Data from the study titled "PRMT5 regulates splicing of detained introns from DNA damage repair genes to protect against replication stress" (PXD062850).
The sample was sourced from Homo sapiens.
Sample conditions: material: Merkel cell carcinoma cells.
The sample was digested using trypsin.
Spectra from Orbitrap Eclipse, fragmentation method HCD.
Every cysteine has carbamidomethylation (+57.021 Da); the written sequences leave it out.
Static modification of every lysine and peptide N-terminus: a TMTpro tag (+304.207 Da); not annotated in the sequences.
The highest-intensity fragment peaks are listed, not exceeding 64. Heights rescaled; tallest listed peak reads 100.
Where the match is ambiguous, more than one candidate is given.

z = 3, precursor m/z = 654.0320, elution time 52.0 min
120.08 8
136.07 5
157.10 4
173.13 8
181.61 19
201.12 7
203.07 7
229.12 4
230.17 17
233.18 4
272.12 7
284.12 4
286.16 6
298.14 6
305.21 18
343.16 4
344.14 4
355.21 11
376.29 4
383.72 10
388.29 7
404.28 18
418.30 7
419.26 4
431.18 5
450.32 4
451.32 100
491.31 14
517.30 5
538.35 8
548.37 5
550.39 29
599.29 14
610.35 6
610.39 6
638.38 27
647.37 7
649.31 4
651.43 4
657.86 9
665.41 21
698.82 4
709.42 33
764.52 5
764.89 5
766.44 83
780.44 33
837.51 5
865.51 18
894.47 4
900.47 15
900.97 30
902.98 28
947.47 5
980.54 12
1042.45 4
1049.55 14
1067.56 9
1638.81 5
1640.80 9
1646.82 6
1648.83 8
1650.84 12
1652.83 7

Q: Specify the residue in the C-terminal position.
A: Lysine [K].

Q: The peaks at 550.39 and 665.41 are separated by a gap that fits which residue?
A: The peaks are 115.02 apart, matching aspartate (D) with residue mass 115.03.

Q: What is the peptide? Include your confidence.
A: VSFAGVDSLDDVK (prob. 99%)

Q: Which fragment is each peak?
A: 451.32 y1 +K; 550.39 y2 +V; 665.41 y3 +D; 780.44 y4 +D; 404.28 b1 +V; 491.31 b2 +S; 638.38 b3 +F; 709.42 b4 +A; 766.44 b5 +G; 865.51 b6 +V; 980.54 b7 +D; 1067.56 b8 +S; 1049.55 b8-H2O; 376.29 a1; 610.39 a3; 837.51 a6; 157.10 internal-GV; 173.13 internal-SL-CO; 201.12 internal-SL; 203.07 internal-DS; 229.12 internal-LD; 272.12 internal-GVD; 343.16 internal-AGVD; 344.14 internal-LDD; 431.18 internal-DSLD; 120.08 F immonium; 305.21 tag ion

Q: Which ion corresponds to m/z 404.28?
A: The peak at m/z 404.28 is assigned to b1, which represents the first residue (V), charge 1+.

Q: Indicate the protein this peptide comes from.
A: Protein TASOR (TASOR, Q9UK61), residues 1303 to 1315.

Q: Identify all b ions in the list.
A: b1, b2, b3, b4, b5, b6, b7 and b8.

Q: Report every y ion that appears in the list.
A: y1, y2, y3 and y4.